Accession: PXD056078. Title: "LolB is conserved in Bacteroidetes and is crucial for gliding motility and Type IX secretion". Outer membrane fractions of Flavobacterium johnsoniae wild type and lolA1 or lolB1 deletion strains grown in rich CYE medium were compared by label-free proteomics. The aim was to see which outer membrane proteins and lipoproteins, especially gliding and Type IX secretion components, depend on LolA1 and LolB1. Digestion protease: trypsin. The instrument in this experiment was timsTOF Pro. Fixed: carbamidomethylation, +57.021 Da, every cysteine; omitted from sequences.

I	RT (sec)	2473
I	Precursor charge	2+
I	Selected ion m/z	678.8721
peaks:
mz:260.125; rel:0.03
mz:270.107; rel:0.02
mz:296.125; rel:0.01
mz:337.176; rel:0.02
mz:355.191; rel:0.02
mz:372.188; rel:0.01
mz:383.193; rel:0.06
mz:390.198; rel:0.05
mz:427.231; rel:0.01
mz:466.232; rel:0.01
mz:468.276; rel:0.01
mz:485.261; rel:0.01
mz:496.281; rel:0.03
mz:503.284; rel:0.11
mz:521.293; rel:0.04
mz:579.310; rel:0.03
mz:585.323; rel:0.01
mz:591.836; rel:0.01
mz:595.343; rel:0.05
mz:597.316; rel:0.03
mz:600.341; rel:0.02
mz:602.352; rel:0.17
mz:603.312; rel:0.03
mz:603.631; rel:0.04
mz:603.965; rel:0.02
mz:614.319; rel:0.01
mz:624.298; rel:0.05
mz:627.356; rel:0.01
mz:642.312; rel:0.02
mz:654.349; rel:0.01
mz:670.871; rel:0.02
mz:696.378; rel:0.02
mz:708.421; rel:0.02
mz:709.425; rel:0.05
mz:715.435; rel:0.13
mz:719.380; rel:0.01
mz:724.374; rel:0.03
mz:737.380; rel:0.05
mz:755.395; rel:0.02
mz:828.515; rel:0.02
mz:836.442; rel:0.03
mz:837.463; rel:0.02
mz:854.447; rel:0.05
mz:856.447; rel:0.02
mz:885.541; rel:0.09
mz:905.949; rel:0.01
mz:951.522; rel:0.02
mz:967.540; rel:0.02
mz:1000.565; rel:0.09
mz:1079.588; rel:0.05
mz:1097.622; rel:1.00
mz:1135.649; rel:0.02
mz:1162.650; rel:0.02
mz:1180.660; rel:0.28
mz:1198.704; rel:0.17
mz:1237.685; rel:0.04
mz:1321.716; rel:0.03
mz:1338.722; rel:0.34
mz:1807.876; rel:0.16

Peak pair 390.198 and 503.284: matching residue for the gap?
The gap comes to 113.086. The residue that fits is leucine or isoleucine (L/I), residue mass 113.084.

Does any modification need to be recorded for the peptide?
No reportable modification.

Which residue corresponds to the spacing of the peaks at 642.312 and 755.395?
For a gap of 113.083, the match is leucine or isoleucine (L/I), with residue mass 113.084.

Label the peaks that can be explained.
y3: 390.198
y4: 503.284
y5: 602.352
y6: 715.435
y7: 828.515
y8: 885.541
y9: 1000.565
y10: 1097.622
b3: 260.125
b7: 642.312
b8: 755.395
b10: 967.540
y3-18: 372.188
y5-17: 585.323
y11-18: 1180.660
y12-18: 1237.685
b7-18: 624.298
b8-18: 737.380
b9-18: 836.442
a7: 614.319
internal-PDG: 270.107
internal-PDGL: 383.193
internal-PDGLIV: 595.343

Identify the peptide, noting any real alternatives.
TGTPDGLIVIENK (prob. 0.99)

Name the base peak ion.
m/z 1097.622, ion y10, the last 10 residues (PDGLIVIENK), charge 1+.

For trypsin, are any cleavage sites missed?
No site was missed.